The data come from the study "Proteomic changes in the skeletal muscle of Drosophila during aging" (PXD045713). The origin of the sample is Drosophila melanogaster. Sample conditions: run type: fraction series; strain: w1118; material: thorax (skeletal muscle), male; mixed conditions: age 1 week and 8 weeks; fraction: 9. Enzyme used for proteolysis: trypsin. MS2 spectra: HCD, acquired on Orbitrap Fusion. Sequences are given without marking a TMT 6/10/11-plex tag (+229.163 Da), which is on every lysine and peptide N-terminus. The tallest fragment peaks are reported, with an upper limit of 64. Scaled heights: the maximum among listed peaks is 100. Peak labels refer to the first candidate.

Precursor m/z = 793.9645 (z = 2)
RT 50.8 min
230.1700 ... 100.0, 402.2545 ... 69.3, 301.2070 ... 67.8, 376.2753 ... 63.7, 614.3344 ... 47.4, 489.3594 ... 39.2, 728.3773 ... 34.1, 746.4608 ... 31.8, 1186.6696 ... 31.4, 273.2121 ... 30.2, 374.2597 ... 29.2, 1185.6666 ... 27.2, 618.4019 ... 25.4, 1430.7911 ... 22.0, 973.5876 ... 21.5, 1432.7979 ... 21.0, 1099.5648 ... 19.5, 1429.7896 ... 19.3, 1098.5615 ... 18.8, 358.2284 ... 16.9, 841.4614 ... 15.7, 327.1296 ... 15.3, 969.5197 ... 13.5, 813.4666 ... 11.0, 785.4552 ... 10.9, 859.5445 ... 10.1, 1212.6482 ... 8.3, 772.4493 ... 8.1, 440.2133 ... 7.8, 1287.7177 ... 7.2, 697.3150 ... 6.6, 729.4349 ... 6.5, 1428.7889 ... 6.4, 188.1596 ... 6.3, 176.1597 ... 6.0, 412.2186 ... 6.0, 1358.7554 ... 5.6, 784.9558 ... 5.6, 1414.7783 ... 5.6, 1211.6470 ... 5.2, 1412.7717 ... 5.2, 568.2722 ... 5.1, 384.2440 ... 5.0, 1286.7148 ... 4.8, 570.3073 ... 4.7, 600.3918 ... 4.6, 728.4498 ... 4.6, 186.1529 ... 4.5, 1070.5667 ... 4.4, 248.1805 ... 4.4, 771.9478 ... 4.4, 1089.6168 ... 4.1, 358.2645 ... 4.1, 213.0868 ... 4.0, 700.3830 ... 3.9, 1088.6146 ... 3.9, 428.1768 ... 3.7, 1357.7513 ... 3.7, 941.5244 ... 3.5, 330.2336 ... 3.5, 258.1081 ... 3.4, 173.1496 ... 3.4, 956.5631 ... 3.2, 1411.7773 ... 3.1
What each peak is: 230.1700 [cleaved tag]; 402.2545 [b2+]; 301.2070 [b1+]; 376.2753 [y1+]; 614.3344 [b4+]; 489.3594 [y2+]; 728.3773 [b5+]; 746.4608 [y4+]; 1186.6696 [y8+ M+1]; 273.2121 [a1+]; 374.2597 [a2+]; 1185.6666 [y8+]; 618.4019 [y3+]; 973.5876 [y6+]; 1099.5648 [b8+ M+1]; 1098.5615 [b8+]; 841.4614 [b6+]; 327.1296 [internal-PDN]; 969.5197 [b7+]; 813.4666 [a6+]; 785.4552 [precursor-NH3++]; 859.5445 [y5+]; 440.2133 [internal-PDNI]; 1287.7177 [y9+ M+1]; 697.3150 [internal-PDNIQE]; 729.4349 [y4-NH3+]; 784.9558 [precursor-H2O++]; 1211.6470 [b9+]; 568.2722 [internal-PDNIQ]; 384.2440 [b2-H2O+]; 1286.7148 [y9+]; 600.3918 [y3-H2O+]; 728.4498 [y4-H2O+]; 1070.5667 [a8+]; 1089.6168 [y7+ M+1]; 358.2645 [y1-H2O+]; 213.0868 [internal-PD]; 700.3830 [a5+]; 1088.6146 [y7+]; 428.1768 [internal-TPDN]; 941.5244 [a7+]; 258.1081 [internal-QE]; 956.5631 [y6-NH3+]
Candidate sequences:
1. ATPDNIQEIK [99%]
Mods: only the fixed ones
Molecular formula: C64[13C]8H121N15[15N]2O22
Calculated mass: 1585.9081 Da
Precursor mass error: +4.0 ppm
Backbone bonds with an ion: 9 of 9
Precursor neutral mass: 1585.914 Da
Residues the ladder does not order: none